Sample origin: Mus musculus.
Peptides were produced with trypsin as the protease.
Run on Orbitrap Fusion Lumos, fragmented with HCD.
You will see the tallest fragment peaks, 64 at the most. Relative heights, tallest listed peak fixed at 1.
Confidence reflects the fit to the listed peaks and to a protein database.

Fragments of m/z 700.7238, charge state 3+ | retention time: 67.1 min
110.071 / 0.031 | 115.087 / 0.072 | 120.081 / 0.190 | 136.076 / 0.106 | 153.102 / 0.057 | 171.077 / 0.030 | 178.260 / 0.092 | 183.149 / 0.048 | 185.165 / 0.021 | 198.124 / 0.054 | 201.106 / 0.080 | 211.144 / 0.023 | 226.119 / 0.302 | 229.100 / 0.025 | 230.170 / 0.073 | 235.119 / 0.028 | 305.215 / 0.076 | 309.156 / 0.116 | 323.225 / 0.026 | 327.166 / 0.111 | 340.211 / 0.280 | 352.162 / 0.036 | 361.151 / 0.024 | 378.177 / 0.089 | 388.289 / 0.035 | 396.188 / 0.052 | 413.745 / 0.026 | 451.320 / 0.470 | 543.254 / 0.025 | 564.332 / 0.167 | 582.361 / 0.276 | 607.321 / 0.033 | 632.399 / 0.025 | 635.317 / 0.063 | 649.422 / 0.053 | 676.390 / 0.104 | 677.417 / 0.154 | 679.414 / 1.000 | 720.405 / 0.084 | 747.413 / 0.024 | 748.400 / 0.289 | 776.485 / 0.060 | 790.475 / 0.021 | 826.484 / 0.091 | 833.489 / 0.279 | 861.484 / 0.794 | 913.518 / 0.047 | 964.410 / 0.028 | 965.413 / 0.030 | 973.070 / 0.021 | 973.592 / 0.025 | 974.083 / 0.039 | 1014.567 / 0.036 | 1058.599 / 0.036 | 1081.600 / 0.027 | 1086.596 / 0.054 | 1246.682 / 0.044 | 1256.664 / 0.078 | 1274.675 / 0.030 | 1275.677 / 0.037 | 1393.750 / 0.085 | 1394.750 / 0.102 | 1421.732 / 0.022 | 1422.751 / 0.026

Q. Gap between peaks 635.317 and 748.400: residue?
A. Subtraction gives 113.083, which matches the residue mass of leucine or isoleucine (L/I) (113.084).

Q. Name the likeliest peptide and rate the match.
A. YRDTVLLPQTSFPMK[TMTpro]
ID confidence: confident, 99%

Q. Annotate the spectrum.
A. 451.320 y1 +K[TMTpro]; 582.361 y2 +M; 679.414 y3 +P; 340.211 y3(2+); 826.484 y4 +F; 413.745 y4(2+); 913.518 y5 +S; 1014.567 y6 +T; 833.489 y12(2+); 635.317 b5; 748.400 b6 +L; 861.484 b7 +L; 1086.596 b9 +PQ; 1274.675 b11 +TS; 1421.732 b12 +F; 309.156 b5-H2O(2+); 1256.664 b11-H2O; 607.321 a5; 720.405 a6; 1058.599 a9; 1246.682 a11; 1393.750 a12; 183.149 internal LP-CO; 198.124 internal PQ-CO; 201.106 internal PM-CO; 211.144 internal LP; 226.119 internal PQ; 229.100 internal PM; 327.166 internal PQT; 120.081 Imm-F; 136.076 Imm-Y; 305.215 tag ion; 1275.677 b11+i; 1394.750 a12+i

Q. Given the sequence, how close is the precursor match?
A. Error in ppm: +4.1 (calculated m/z 700.7209).

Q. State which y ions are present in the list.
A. y1, y2, y3, y4, y5, y6 and y12.